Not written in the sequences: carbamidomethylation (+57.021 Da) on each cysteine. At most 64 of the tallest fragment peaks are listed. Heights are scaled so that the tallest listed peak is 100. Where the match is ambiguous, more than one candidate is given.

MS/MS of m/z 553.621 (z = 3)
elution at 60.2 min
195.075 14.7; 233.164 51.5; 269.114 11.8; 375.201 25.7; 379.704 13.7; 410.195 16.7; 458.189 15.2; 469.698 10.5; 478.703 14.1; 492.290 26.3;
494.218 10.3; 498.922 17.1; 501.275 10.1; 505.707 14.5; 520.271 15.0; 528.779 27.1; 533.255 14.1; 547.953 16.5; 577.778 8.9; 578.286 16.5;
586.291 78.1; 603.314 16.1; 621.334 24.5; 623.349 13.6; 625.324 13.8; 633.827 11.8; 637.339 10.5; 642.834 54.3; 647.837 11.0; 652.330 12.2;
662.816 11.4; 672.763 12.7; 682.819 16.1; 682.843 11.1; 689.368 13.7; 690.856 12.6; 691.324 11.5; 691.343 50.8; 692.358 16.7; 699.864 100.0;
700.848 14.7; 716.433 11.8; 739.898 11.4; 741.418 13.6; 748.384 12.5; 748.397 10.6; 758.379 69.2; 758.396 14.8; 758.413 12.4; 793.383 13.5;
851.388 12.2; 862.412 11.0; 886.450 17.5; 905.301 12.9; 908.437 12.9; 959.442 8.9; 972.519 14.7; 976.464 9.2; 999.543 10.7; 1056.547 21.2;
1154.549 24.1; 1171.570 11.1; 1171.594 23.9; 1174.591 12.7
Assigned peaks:
y4: 492.290
y5: 621.334
y6: 758.396
y6^2: 379.704
y7: 886.450
y8: 999.543
y9: 1056.547
y9^2: 528.779
y10: 1171.594
y10^2: 586.291
y11^2: 642.834
y12^2: 699.864
b3: 375.201
b5: 603.314
y9-NH3^2: 520.271
y10-NH3: 1154.549
y10-NH3^2: 577.778
y11-H2O^2: 633.827
y12-H2O^2: 690.856
y12-NH3^2: 691.343
a2: 233.164
prec-NH3^3: 547.953
Putative IDs:
  FINLN(+0.98)GLQHEGIFR	99%
Mods: deamidation on N5 | Calculated mass: 1657.8576 Da | Matched intensity: 52% | Bond coverage: 9 of 13 | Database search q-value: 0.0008 | Protein's organism: Homo sapiens | Precursor neutral mass: 1657.841 Da | Residues the ladder does not order: F1-I2, G11-R14

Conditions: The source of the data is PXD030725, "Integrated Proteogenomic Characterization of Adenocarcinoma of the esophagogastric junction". Material from Homo sapiens was analysed. Conditions of this sample: material: esophagogastric junction tissue. Enzyme: trypsin. Measured on autoflex.